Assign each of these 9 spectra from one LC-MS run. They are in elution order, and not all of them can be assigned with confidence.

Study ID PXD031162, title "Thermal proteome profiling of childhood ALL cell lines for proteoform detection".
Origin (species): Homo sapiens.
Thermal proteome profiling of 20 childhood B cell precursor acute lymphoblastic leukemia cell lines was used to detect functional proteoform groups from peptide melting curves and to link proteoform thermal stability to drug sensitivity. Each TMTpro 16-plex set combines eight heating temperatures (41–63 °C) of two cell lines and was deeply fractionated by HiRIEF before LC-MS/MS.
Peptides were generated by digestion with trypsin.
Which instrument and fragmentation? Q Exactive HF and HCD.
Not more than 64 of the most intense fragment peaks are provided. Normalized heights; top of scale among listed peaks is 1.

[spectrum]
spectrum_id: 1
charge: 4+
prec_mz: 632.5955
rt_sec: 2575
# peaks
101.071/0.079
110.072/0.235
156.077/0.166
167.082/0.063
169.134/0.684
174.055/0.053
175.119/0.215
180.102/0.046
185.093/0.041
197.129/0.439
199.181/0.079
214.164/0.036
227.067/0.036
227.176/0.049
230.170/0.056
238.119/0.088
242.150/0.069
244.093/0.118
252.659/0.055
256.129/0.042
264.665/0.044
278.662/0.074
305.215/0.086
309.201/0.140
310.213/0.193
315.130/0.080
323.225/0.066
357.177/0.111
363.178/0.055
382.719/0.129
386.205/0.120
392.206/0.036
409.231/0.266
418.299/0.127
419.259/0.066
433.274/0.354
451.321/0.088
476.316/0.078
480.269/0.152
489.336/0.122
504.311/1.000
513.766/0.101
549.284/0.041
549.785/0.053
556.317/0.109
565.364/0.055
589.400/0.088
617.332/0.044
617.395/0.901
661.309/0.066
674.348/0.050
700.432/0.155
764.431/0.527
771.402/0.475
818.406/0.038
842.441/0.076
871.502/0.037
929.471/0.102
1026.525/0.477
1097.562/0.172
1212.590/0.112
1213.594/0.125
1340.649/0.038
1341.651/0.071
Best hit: (tmtpro)-QALM(ox)PVILQDAPSAPGHAPHR via the M+1 peak, probability 0.98
Modified residues: a TMTpro tag on the N-terminus and oxidation on M4
Bond coverage: 16 of 20
Protein's organism: Homo sapiens
Order not shown by the fragments: P5-L8, P19-H20
Marked peaks: 175.119 y1, 409.231 y3, 480.269 y4, 617.332 y5, 674.348 y6, 771.402 y7, 386.205 y7²⁺, 842.441 y8, 929.471 y9, 1026.525 y10, 513.766 y10²⁺, 1097.562 y11, 549.284 y11²⁺, 1212.590 y12, 1340.649 y13, 433.274 b1, 504.311 b2, 617.395 b3, 764.431 b4, 392.206 y3-NH3, 700.432 b4-CH4SO, 476.316 a2, 589.400 a3, 167.082 int PS-H2O, 169.134 int PV-CO, 185.093 int PS, 197.129 int PV, 199.181 int IL-CO, 227.176 int IL, 238.119 int APS-H2O, 242.150 int LQ, 244.093 int QD, 256.129 int APS, 310.213 int PVI, 315.130 int QDA, 357.177 int LQD, 363.178 int APGH, 101.071 Q immonium, 110.072 H immonium, 305.215 cleaved tag, 549.785 y11²⁺ isotope, 1213.594 y12 isotope, 1341.651 y13 isotope

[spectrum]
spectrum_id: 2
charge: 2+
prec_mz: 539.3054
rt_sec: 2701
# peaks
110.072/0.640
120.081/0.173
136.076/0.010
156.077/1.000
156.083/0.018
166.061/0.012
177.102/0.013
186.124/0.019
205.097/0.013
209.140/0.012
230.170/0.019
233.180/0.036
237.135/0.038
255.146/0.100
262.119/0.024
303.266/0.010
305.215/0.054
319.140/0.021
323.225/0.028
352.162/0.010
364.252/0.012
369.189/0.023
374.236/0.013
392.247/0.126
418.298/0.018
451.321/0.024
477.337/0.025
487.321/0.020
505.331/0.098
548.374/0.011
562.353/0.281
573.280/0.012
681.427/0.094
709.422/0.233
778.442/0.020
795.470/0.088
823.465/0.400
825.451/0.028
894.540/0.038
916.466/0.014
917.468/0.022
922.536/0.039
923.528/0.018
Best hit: (tmtpro)-SLGFNVH, probability 0.99
Modified residues: a TMTpro tag on the N-terminus
Mass error: +2.1 ppm
Bond coverage: 6 of 6
Protein's organism: Homo sapiens
Order not shown by the fragments: none
Marked peaks: 156.077 y1, 255.146 y2, 369.189 y3, 573.280 y5, 392.247 b1, 505.331 b2, 562.353 b3, 709.422 b4, 823.465 b5, 922.536 b6, 237.135 y2-H2O, 352.162 y3-NH3, 487.321 b2-H2O, 364.252 a1, 477.337 a2, 681.427 a4, 795.470 a5, 894.540 a6, 177.102 int GF-CO, 205.097 int GF, 262.119 int FN, 319.140 int GFN, 110.072 H immonium, 120.081 F immonium, 305.215 cleaved tag

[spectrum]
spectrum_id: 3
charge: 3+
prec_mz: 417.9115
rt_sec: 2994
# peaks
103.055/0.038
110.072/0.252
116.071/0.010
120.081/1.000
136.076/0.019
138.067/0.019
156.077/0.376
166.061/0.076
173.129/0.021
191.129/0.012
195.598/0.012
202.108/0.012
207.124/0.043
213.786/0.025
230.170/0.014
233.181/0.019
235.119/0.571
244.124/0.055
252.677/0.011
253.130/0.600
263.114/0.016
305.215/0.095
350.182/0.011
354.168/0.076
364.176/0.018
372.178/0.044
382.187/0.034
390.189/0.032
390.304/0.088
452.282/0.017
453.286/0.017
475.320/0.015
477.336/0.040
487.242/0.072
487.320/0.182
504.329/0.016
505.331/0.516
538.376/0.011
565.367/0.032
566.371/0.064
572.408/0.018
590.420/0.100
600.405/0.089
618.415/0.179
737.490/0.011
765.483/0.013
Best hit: (tmtpro)-LSLFPHPH, probability 0.99
Modified residues: a TMTpro tag on the N-terminus
Mass error: +2.4 ppm
Bond coverage: 6 of 7
Protein's organism: Homo sapiens
Order not shown by the fragments: L1-S2
Marked peaks: 156.077 y1, 253.130 y2, 390.189 y3, 195.598 y3²⁺, 487.242 y4, 244.124 y4²⁺, 505.331 b2, 618.415 b3, 765.483 b4, 138.067 y1-H2O, 235.119 y2-H2O, 372.178 y3-H2O, 487.320 b2-H2O, 600.405 b3-H2O, 390.304 a1, 477.336 a2, 590.420 a3, 737.490 a4, 382.187 int FPH, 110.072 H immonium, 120.081 F immonium, 305.215 cleaved tag

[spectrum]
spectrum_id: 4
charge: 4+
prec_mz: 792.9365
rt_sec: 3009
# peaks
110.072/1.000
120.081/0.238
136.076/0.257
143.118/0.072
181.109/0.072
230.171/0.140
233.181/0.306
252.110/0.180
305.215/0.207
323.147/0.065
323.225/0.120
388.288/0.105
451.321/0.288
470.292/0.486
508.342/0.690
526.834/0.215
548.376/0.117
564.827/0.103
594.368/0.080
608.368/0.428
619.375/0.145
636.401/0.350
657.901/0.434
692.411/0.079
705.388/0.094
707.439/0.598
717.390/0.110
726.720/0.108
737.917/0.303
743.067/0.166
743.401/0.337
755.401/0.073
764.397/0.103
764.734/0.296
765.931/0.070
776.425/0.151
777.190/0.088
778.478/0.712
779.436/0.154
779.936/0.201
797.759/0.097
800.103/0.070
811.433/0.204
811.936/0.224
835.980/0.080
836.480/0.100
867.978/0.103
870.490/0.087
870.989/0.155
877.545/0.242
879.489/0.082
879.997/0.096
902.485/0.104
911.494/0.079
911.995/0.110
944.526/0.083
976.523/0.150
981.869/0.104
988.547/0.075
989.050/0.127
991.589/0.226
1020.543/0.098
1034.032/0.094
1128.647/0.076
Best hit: (tmtpro)-K(tmtpro)SDIYVC(cam)M(ox)ISFAHNVAAQGK(tmtpro) via the M+1 peak, probability 0.99
Modified residues: a TMTpro tag on the N-terminus, a TMTpro tag on K1, carbamidomethylation on C7, oxidation on M8 and a TMTpro tag on K20
Bond coverage: 16 of 19
Protein's organism: Homo sapiens
Order not shown by the fragments: K1-D3, F11-A12
Marked peaks: 451.321 y1, 508.342 y2, 636.401 y3, 707.439 y4, 778.478 y5, 877.545 y6, 991.589 y7, 1128.647 y8, 564.827 y8²⁺, 717.390 y11²⁺, 470.292 b3²⁺, 526.834 b4²⁺, 608.368 b5²⁺, 657.901 b6²⁺, 737.917 b7²⁺, 811.433 b8²⁺, 867.978 b9²⁺, 911.494 b10²⁺, 1020.543 b12²⁺, 764.397 b14³⁺, 619.375 y3-NH3, 902.485 b10-H2O²⁺, 252.110 int HN, 323.147 int AHN, 110.072 H immonium, 120.081 F immonium, 136.076 Y immonium, 305.215 cleaved tag, 764.734 b14³⁺ isotope, 811.936 b8²⁺ isotope, 911.995 b10²⁺ isotope

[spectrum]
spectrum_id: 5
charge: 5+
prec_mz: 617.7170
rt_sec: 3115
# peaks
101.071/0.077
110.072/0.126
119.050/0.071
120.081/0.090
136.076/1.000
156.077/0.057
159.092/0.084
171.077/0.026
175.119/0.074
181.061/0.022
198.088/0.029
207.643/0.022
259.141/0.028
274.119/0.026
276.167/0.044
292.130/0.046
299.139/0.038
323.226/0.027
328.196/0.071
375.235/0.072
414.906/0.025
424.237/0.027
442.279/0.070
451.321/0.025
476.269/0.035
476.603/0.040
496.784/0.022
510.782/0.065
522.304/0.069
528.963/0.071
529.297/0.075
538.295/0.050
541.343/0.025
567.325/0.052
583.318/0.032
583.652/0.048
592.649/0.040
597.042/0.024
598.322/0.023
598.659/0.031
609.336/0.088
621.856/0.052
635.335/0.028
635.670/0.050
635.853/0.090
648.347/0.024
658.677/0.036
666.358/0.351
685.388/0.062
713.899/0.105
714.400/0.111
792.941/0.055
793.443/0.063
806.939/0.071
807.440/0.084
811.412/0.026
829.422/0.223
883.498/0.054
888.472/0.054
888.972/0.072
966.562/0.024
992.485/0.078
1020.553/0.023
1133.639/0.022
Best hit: (tmtpro)-HVNIDHLHVGWYQSTYYGSFVTR via the M+1 peak, probability 0.99
Modified residues: a TMTpro tag on the N-terminus
Bond coverage: 20 of 22
Protein's organism: Homo sapiens
Order not shown by the fragments: I4-D5, S14-T15
Marked peaks: 175.119 y1, 276.167 y2, 375.235 y3, 522.304 y4, 609.336 y5, 666.358 y6, 829.422 y7, 992.485 y8, 442.279 b1, 541.343 b2, 328.196 b3²⁺, 883.498 b5, 1020.553 b6, 510.782 b6²⁺, 1133.639 b7, 567.325 b7²⁺, 635.853 b8²⁺, 424.237 b8³⁺, 685.388 b9²⁺, 713.899 b10²⁺, 476.269 b10³⁺, 806.939 b11²⁺, 538.295 b11³⁺, 888.472 b12²⁺, 592.649 b12³⁺, 635.335 b13³⁺, 259.141 y2-NH3, 648.347 y6-H2O, 811.412 y7-H2O, 292.130 int YQ, 101.071 Q immonium, 110.072 H immonium, 120.081 F immonium, 136.076 Y immonium, 159.092 W immonium, 476.603 b10³⁺ isotope, 635.670 b13³⁺ isotope, 714.400 b10²⁺ isotope, 807.440 b11²⁺ isotope, 888.972 b12²⁺ isotope

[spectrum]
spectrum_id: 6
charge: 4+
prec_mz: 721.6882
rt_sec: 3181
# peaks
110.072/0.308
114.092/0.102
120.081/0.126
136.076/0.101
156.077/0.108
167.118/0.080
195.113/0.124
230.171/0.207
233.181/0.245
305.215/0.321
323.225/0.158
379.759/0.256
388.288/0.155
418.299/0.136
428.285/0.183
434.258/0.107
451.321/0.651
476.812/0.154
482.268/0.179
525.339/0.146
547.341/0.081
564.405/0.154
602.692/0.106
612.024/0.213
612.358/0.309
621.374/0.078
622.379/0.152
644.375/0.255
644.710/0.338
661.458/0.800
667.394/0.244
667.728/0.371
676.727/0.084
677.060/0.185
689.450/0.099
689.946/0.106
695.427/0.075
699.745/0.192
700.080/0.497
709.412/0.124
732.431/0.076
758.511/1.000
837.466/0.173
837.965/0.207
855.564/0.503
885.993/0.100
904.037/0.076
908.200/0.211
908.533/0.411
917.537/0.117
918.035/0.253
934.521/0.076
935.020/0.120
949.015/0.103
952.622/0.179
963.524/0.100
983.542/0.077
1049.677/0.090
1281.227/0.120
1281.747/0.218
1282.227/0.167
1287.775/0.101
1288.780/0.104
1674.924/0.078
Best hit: (tmtpro)-EIMERPPPFK(tmtpro)PPPPPIK(tmtpro) via the M+1 peak, probability 0.99
Modified residues: a TMTpro tag on the N-terminus, a TMTpro tag on K10 and a TMTpro tag on K17
Bond coverage: 10 of 16
Protein's organism: Homo sapiens
Order not shown by the fragments: M3-R5, P6-K10
Marked peaks: 451.321 y1, 564.405 y2, 661.458 y3, 758.511 y4, 379.759 y4²⁺, 855.564 y5, 428.285 y5²⁺, 952.622 y6, 476.812 y6²⁺, 1049.677 y7, 525.339 y7²⁺, 434.258 b1, 547.341 b2, 963.524 b5, 482.268 b5²⁺, 917.537 b10²⁺, 612.024 b10³⁺, 644.375 b11³⁺, 676.727 b12³⁺, 908.533 b10-H2O²⁺, 167.118 int PP-CO, 195.113 int PP, 120.081 F immonium, 305.215 cleaved tag, 612.358 b10³⁺ isotope, 644.710 b11³⁺ isotope, 677.060 b12³⁺ isotope, 918.035 b10²⁺ isotope

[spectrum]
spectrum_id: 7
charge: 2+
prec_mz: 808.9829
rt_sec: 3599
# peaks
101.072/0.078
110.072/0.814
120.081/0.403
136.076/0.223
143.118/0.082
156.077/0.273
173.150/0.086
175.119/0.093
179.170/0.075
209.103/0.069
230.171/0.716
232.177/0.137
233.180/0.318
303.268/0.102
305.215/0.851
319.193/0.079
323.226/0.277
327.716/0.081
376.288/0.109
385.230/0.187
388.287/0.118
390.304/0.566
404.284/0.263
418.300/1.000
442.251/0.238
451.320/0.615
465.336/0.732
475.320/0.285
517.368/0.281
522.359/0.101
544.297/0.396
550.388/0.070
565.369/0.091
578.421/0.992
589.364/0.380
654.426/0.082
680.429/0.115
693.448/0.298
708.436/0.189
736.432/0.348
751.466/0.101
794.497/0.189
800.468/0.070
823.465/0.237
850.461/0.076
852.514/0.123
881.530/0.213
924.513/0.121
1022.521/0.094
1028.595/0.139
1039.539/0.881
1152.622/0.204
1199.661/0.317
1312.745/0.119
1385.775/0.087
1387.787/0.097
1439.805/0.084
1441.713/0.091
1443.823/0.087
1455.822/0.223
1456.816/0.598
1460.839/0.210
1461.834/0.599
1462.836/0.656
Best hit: no reliable match

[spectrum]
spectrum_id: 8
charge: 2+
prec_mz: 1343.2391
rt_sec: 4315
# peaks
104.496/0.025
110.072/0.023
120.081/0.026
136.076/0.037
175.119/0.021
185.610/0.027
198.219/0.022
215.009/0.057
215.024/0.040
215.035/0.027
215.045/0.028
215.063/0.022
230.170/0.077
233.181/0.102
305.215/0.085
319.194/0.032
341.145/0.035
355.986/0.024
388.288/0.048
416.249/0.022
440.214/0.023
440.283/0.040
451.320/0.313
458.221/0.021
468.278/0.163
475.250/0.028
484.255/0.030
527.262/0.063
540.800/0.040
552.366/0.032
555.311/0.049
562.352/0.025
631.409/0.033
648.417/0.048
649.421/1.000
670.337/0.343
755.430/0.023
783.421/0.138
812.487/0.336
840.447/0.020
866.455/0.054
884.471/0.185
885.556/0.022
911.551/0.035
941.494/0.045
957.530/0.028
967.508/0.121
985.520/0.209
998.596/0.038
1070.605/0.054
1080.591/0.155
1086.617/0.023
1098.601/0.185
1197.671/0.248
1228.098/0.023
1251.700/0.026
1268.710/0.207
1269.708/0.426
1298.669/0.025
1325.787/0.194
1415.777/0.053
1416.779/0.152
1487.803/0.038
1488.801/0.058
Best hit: (tmtpro)-YSDLTTLVAFPSSSVYPTK(tmtpro) via the M+1 peak, probability 0.99
Modified residues: a TMTpro tag on the N-terminus and a TMTpro tag on K19
Bond coverage: 16 of 18
Protein's organism: Homo sapiens
Order not shown by the fragments: P11-S13
Marked peaks: 451.320 y1, 552.366 y2, 649.421 y3, 812.487 y4, 911.551 y5, 998.596 y6, 1269.708 y9, 1416.779 y10, 1487.803 y11, 468.278 b1, 555.311 b2, 670.337 b3, 783.421 b4, 884.471 b5, 985.520 b6, 1098.601 b7, 1197.671 b8, 1268.710 b9, 1415.777 b10, 631.409 y3-H2O, 1251.700 y9-H2O, 866.455 b5-H2O, 967.508 b6-H2O, 1080.591 b7-H2O, 440.283 a1, 755.430 a4, 1070.605 a7, 120.081 F immonium, 136.076 Y immonium, 305.215 cleaved tag, 1488.801 y11 isotope

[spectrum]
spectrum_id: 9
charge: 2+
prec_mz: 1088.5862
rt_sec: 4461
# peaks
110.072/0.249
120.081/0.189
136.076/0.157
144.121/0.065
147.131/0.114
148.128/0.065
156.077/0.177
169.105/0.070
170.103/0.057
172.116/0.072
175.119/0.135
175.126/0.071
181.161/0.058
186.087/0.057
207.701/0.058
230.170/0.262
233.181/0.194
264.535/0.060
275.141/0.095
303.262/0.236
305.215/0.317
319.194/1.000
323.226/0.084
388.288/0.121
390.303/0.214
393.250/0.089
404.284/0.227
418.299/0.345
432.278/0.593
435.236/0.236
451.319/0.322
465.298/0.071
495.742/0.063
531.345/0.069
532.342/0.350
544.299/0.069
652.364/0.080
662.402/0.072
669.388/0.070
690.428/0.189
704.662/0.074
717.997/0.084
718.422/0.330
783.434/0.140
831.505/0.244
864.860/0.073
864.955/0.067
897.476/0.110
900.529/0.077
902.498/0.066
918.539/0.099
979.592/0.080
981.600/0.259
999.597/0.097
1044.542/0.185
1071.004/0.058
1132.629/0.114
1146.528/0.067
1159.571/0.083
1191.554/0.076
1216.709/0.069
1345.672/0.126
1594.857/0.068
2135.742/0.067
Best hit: (tmtpro)-LNWLSVDFNNW(diox)K(tmtpro), probability 0.90
Modified residues: a TMTpro tag on the N-terminus, dioxidation on W11 and a TMTpro tag on K12
Mass error: -1.4 ppm
Bond coverage: 11 of 11
Protein's organism: Homo sapiens
Order not shown by the fragments: none
Marked peaks: 451.319 y1, 669.388 y2, 783.434 y3, 897.476 y4, 1044.542 y5, 1159.571 y6, 1345.672 y8, 418.299 b1, 532.342 b2, 718.422 b3, 831.505 b4, 918.539 b5, 1132.629 b7, 652.364 y2-NH3, 900.529 b5-H2O, 999.597 b6-H2O, 390.303 a1, 690.428 a3, 120.081 F immonium, 305.215 cleaved tag